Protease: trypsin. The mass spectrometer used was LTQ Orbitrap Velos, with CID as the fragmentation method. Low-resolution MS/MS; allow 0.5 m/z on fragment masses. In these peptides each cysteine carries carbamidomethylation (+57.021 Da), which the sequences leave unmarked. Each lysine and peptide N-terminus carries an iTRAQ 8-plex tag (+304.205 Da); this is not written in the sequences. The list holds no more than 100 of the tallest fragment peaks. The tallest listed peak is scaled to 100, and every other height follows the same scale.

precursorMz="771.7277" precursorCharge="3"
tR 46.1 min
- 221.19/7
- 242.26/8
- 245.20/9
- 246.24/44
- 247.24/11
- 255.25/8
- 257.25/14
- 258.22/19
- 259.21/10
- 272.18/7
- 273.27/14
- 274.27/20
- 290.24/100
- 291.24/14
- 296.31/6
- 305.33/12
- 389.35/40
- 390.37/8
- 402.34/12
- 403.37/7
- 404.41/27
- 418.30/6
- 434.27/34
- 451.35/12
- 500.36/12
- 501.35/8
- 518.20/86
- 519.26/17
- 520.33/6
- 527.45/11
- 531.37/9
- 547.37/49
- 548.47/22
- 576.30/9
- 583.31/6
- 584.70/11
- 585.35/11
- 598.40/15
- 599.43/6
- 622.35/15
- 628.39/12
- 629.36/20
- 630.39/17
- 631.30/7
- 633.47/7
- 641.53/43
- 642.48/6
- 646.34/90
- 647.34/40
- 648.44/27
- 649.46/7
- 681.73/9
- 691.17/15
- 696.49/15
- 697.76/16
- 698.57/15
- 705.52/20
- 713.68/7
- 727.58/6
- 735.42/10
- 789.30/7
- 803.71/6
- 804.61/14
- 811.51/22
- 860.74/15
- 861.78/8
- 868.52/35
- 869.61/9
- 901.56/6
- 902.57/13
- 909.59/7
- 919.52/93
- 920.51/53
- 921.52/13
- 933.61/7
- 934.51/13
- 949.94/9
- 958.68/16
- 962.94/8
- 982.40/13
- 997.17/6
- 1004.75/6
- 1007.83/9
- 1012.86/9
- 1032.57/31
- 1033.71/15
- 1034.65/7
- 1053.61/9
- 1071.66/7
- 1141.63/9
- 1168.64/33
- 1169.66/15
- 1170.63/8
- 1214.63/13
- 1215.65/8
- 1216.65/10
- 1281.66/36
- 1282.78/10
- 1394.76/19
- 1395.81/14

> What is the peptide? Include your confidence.
ELTGYNADLICLQEVDR, 99%

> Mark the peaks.
290.24  y2
919.52  y7
646.34  y5
518.20  y4
920.51  y7 isotope
547.37  b2
641.53  b9++
389.35  y3
647.34  y5 isotope
1281.66  b9
868.52  b5
434.27  b1
1168.64  b8
1032.57  y8
548.47  b2 isotope
629.36  y5-NH3
705.52  b4
1394.76  b10
519.26  y4 isotope
1033.71  y8 isotope
1169.66  b8 isotope
1395.81  b10 isotope
628.39  y5-H2O
1282.78  b9 isotope
1053.61  b7
1012.86  b15++
869.61  b5 isotope
962.94  b14++
390.37  y3 isotope
272.18  y2-H2O
901.56  y7-H2O